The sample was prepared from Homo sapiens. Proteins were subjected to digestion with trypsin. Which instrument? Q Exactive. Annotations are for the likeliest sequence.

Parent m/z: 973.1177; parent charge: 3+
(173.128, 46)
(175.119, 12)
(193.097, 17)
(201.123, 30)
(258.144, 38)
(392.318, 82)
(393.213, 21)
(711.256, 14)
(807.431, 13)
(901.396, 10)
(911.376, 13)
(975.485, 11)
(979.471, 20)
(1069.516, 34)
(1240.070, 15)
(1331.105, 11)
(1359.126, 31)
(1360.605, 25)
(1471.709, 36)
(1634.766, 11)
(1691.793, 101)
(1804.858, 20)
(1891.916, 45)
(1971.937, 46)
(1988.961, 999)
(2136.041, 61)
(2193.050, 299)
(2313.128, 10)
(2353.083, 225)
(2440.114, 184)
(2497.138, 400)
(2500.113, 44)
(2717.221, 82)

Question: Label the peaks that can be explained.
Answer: 1988.961: y18, 2497.138: y23, 2193.050: y20, 2353.083: y21, 2440.114: y22, 1691.793: y15, 2717.221: y25, 2136.041: y19, 1971.937: y18-NH3, 173.128: a2, 1891.916: y17, 258.144: b3, 1471.709: y13, 201.123: b2, 1240.070: y23-H2O²⁺, 807.431: y7, 911.376: b9-H2O, 175.119: y1, 1634.766: y14

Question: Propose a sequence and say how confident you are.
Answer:
- SLGYGSC(+57.02)GFPSLGYGSGFC(+57.02)RPTYLASR (confidence 99%)

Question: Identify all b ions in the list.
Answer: b2 and b3.